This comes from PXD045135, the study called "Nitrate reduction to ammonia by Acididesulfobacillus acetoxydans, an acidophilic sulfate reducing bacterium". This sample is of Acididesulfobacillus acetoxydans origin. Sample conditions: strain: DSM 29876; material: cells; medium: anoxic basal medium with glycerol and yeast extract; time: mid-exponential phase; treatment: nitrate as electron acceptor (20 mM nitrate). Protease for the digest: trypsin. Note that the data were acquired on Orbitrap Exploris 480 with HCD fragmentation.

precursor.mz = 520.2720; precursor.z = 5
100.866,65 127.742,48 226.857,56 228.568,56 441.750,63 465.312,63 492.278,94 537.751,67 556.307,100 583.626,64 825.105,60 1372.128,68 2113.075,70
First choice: MTDQDIRDVIEAVQTVVEHSRR
Match confidence: 60%
Other contenders: none found
Peak annotations:
- 441.750: y7^2+
- 492.278: y8^2+
- 537.751: b9^2+
- 556.307: y9^2+